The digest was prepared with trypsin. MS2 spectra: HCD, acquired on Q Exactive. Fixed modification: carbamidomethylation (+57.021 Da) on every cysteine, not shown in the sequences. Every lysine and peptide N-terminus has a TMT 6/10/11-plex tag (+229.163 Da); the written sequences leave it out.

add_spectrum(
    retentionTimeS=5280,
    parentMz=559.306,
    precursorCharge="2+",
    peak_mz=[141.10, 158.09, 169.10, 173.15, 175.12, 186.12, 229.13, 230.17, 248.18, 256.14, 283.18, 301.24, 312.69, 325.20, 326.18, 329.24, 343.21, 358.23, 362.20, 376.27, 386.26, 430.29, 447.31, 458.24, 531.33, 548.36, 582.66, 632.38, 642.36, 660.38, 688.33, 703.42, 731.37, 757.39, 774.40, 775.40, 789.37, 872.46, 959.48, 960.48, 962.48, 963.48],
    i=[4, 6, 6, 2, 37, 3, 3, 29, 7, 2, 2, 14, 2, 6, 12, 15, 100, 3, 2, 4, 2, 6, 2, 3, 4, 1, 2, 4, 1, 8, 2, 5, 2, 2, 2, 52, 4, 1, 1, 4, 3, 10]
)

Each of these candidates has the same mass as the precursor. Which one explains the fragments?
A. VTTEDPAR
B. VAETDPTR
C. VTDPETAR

A, peptide VTTEDPAR. The matched b and y ions number 11 for A, 3 for B and 7 for C.

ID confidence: very high
Identified fragments:
  175.12 y1
  343.21 y3
  458.24 y4
  688.33 y6
  789.37 y7
  329.24 b1
  430.29 b2
  531.33 b3
  660.38 b4
  775.40 b5
  872.46 b6
  158.09 y1-NH3
  229.13 y2-NH3
  325.20 y3-H2O
  326.18 y3-NH3
  642.36 b4-H2O
  757.39 b5-H2O
  301.24 a1
  632.38 a4
  141.10 internal PA-CO
  169.10 internal PA
  230.17 tag ion